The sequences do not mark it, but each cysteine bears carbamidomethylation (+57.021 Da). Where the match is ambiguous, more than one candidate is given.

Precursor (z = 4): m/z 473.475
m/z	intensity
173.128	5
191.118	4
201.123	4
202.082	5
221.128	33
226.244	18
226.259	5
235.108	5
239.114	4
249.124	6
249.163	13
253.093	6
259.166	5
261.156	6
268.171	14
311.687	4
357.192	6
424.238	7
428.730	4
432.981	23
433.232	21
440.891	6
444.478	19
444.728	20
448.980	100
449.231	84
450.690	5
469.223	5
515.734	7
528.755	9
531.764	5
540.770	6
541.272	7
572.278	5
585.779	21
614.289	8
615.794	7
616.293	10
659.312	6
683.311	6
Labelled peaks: 249.163 (y4(2+)), 239.114 (b2), 540.770 (b10(2+)), 614.289 (b11(2+)), 357.192 (y6-H3PO4(2+)), 515.734 (y9-H3PO4(2+)), 572.278 (y10-H3PO4(2+)), 615.794 (y11-H3PO4(2+)), 531.764 (b10-H2O(2+)), 448.980 (precursor-H3PO4(4+)), 469.223 (precursor-NH3(4+)), 449.231 (precursor-H3PO4(4+) isotope), 541.272 (b10(2+) isotope), 616.293 (y11-H3PO4(2+) isotope)
Top hit: HTKPVSLDSDM(+15.99)S(+79.97)PPRK, probability 0.85
Modifications: oxidation on M11 and phosphorylation on S12 | Molecular formula: C76H128N23O29PS | Monoisotopic mass: 1889.8707 Da | Bonds covered: 4 of 15 | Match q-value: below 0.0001 | Precursor neutral mass: 1889.871 Da

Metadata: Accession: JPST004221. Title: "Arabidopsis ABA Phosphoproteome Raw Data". The origin of the sample is Arabidopsis thaliana. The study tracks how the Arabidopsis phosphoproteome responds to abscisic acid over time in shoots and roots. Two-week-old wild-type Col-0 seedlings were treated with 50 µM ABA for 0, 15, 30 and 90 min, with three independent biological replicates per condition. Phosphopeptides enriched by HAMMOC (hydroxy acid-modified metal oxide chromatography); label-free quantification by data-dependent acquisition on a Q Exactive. Conditions of this sample: strain: Col-0; genotype: wild type; material: root; treatment: abscisic acid (ABA); dose: 50 µM; time: 0 min; extract: phosphopeptide enrichment (HAMMOC). The proteins had been digested by trypsin. Mass spectrometer: Q Exactive. Fragmentation method: HCD.